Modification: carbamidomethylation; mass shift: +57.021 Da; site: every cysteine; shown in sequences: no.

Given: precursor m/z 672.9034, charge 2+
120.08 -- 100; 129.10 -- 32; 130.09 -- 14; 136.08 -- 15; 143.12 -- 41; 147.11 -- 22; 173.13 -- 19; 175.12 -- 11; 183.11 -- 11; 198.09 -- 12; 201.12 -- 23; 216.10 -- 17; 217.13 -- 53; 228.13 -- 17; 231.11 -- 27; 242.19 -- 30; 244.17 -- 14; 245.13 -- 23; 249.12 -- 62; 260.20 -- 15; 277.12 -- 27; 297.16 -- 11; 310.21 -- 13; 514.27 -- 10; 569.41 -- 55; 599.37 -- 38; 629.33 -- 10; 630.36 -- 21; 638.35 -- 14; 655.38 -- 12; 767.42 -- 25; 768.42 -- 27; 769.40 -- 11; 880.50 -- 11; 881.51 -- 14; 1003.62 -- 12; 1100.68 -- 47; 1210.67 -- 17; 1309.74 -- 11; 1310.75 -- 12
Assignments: 120.08: F immonium, 569.41: y5, 217.13: a2, 1100.68: y10, 599.37: y11(2+), 129.10: y1-18, 242.19: y2-18, 245.13: b2, 147.11: y1, 260.20: y2, 130.09: y1-17, 310.21: int(VPL), 1003.62: y9, 629.33: int(PPSFTV)
Sequence: FPPSFTVPLVLK
ID confidence: firm, 99%
Close rivals: none in contention
PTMs: none | Elemental formula: C68H105N13O15 | Calculated mass: 1343.7853 Da | Precursor error: +5.2 ppm | Matched intensity: 49% | Bonds covered: 6 of 11

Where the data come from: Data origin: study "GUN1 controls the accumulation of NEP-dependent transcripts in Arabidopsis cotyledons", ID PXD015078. Sample organism: Arabidopsis thaliana. Recorded for this sample: strain: Col-0; genotype: wild type; material: seedlings (cotyledons); treatment: none (no lincomycin); time: 6 days after sowing; extract: soluble protein fraction. Proteins were digested with trypsin. The data come from Q Exactive.